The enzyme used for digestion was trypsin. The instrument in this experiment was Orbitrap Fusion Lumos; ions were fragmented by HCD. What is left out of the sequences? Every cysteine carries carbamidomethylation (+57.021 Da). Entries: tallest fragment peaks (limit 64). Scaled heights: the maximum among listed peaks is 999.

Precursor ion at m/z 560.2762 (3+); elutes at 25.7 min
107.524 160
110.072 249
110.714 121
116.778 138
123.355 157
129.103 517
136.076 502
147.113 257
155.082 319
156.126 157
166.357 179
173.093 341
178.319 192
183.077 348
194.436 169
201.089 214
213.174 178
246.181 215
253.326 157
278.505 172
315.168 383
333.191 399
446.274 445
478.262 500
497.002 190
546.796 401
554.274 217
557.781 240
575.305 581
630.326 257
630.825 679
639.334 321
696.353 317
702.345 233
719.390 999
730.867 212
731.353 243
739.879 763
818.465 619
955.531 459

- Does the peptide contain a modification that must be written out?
  No, none.

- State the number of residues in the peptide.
  It contains 15 residues.

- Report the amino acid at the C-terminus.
  Residue: arginine (R).

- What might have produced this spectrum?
  EASNQGHHVCILTGR, 99%

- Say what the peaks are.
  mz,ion
333.191,y3
446.274,y4
719.390,y6
818.465,y7
955.531,y8
478.262,y8++
546.796,y9++
575.305,y10++
639.334,y11++
696.353,y12++
739.879,y13++
201.089,b2
630.326,y11-H2O++
630.825,y11-NH3++
730.867,y13-H2O++
731.353,y13-NH3++
183.077,b2-H2O
173.093,a2
554.274,parent-H2O+++
110.072,H immonium

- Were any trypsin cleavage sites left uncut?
  There are none.

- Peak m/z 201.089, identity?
  The m/z 201.089 peak is b2, meaning the first 2 residues (EA), charge 1+.

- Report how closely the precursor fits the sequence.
  We calculate m/z 560.2741, so the error is +3.7 ppm.